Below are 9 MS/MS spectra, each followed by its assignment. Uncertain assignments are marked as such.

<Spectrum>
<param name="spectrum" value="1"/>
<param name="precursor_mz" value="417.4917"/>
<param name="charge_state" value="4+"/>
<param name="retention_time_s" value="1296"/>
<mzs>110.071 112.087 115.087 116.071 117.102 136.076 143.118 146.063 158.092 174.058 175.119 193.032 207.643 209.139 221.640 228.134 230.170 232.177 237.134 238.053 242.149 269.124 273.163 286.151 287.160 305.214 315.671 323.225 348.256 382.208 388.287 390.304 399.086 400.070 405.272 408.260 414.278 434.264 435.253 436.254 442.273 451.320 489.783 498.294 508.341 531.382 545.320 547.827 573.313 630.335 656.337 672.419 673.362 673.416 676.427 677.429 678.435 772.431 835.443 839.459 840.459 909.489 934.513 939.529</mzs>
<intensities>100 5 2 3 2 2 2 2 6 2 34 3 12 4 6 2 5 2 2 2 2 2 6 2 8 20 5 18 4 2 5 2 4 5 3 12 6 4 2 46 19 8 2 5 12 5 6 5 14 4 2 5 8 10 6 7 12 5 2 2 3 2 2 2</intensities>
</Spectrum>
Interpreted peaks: no ion series assigned
Candidates: no reliable match

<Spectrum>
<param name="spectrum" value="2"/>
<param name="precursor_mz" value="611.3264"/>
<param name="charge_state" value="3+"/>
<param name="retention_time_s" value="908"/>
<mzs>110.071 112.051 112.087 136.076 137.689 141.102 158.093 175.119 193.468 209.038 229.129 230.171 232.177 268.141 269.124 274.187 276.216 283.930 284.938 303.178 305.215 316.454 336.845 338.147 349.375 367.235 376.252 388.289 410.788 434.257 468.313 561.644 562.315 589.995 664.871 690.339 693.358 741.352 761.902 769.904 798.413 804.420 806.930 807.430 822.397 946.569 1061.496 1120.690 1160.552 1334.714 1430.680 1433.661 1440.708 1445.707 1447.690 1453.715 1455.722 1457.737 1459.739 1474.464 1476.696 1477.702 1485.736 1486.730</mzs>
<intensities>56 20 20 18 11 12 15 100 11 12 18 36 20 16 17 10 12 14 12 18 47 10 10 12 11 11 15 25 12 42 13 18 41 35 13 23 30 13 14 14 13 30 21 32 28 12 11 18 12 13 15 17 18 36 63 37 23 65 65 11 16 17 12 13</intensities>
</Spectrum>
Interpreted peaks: 175.119 = y1 +R, 303.178 = y2 +Q, 434.257 = b1 +[+304.2071]-E, 562.315 = b2 +Q, 693.358 = b3 +M, 822.397 = b4 +E, 158.093 = y1-17, 1334.714 = y8-64, 589.995 = prec-64^3, 112.087 = immonium R-17, 305.215 = cleaved tag
Candidates:
1. [+304.2071]-EQMEQM[+15.9949]K[+304.2071]QR, probability 85%
Modifications: a TMTpro tag on the N-terminus, oxidation on M6 and a TMTpro tag on K7
Chemical formula: C63[13C]14H132N18[15N]4O24S2
Explained intensity: 27%
Protein: Protein FAM50A (FAM50A, Q14320)

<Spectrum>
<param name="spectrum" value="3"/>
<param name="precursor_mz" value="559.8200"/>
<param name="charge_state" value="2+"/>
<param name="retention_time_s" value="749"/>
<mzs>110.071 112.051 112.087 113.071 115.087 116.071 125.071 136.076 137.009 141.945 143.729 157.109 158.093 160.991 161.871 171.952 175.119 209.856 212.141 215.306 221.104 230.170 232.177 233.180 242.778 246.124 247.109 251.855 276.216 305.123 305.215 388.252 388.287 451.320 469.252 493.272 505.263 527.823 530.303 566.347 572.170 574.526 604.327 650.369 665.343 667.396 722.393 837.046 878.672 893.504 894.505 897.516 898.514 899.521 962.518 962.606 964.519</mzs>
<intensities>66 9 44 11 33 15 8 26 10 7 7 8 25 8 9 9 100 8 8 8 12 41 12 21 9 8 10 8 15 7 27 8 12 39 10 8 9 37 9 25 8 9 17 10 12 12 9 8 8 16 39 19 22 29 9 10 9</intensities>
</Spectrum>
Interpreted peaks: no ion series assigned
Candidates: unknown

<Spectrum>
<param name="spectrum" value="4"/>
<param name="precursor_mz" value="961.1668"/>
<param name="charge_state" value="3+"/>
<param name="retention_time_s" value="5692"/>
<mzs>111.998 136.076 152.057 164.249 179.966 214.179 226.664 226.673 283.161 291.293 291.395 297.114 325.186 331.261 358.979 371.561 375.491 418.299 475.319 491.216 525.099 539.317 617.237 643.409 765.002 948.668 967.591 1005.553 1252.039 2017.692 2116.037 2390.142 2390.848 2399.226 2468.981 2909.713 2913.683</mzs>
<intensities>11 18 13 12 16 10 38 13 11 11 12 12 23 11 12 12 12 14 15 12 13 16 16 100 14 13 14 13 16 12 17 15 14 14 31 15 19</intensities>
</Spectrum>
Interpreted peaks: no ion series assigned
Candidates: no confident match

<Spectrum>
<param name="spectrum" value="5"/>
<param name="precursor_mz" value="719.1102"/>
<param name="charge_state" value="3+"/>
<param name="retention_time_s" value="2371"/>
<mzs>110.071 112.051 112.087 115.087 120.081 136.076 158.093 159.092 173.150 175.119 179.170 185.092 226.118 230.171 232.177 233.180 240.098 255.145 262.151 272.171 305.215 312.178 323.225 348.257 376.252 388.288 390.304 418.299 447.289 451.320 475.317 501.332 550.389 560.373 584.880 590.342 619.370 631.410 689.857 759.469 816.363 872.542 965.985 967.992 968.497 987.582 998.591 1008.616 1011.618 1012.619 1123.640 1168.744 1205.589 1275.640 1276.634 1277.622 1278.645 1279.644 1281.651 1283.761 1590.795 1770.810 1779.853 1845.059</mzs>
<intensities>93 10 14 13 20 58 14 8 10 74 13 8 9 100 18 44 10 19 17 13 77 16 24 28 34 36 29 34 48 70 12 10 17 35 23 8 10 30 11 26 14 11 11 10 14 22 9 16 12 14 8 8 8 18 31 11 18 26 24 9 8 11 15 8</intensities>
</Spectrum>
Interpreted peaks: 451.320 = y1 +K[+304.2071], 550.389 = y2 +V, 584.880 = y5^2 +GEK[+304.2071], 418.299 = b1 +[+304.2071]-I, 987.582 = b6, 390.304 = a1, 305.215 = cleaved tag
Candidates:
1. [+304.2071]-IQQIAEGEK[+304.2071]VK[+304.2071], probability 55%

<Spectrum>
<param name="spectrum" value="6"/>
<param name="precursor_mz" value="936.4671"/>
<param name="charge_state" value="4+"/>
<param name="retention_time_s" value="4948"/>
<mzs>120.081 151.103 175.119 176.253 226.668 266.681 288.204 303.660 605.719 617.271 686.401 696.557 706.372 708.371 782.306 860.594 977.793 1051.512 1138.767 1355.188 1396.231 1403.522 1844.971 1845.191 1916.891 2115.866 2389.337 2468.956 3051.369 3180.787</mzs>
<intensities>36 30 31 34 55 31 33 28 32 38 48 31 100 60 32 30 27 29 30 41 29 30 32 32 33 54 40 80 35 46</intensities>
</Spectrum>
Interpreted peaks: no ion series assigned
Candidates: unidentified

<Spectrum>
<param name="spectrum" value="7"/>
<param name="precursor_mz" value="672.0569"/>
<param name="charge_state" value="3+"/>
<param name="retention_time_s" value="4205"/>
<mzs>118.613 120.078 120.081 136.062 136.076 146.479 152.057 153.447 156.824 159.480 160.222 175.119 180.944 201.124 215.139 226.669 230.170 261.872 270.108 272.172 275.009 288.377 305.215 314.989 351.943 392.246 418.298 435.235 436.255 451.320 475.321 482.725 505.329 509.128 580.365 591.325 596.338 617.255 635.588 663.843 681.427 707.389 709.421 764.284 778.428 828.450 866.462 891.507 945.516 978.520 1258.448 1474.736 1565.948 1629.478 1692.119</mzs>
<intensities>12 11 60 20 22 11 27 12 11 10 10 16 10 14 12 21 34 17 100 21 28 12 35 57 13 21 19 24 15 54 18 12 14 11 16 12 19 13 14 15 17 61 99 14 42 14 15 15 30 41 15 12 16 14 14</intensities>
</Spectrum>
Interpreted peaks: 451.320 = y1 +K[+304.2071], 580.365 = y2 +E, 392.246 = b1 +[+304.2071]-S, 596.338 = b3 +FG, 709.421 = b4 +L, 978.520 = b7 +PGD, 681.427 = a4, 270.108 = int(PGD), 120.081 = immonium F, 305.215 = cleaved tag
Candidates:
1. [+304.2071]-SFGLPGDMVLLEK[+304.2071], probability 80%

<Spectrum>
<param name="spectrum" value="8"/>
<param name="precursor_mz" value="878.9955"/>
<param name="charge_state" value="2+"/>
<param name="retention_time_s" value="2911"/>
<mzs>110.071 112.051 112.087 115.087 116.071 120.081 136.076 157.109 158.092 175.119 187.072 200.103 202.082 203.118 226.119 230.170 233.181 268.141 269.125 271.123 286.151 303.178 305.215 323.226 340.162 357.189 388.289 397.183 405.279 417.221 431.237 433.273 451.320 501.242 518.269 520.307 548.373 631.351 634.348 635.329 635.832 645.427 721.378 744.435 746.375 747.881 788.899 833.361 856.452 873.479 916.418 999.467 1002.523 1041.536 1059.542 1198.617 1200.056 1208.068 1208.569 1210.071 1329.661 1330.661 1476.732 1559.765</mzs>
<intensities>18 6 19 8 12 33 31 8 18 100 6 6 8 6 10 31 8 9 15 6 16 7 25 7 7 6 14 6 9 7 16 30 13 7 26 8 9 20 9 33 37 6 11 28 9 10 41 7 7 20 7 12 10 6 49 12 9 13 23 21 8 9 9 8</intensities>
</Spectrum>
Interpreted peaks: no ion series assigned
Candidates: unassigned

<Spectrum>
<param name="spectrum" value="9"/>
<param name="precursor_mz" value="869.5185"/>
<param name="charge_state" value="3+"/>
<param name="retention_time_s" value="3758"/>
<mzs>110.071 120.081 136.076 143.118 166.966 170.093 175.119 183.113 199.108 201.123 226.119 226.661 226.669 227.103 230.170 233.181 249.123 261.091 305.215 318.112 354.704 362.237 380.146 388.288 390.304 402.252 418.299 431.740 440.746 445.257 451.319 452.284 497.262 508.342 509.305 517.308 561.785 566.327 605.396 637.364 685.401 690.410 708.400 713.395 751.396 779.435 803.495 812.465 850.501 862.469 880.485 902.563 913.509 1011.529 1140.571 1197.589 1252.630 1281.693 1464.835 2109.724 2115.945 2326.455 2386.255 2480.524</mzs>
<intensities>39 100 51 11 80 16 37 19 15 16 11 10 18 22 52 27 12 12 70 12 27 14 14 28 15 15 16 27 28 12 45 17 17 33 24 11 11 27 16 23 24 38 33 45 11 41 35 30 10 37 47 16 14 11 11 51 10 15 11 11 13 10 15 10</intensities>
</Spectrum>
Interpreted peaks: 451.319 = y1 +K[+304.2071], 605.396 = y3 +GP, 902.563 = y6 +LSP, 418.299 = b1 +[+304.2071]-I, 708.400 = y10-18^2, 390.304 = a1, 110.071 = immonium H, 136.076 = immonium Y, 305.215 = cleaved tag
Candidates:
1. [+304.2071]-IHSVK[+304.2071]RYPDLSPGPK[+304.2071], probability 50%

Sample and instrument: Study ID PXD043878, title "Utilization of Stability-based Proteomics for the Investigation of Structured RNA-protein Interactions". The sample derives from Homo sapiens. Sample conditions: strain: LNCaP; material: nuclear lysate. The proteins had been digested by trypsin. For these measurements the instrument was Orbitrap Exploris 480 and fragmentation was done by HCD.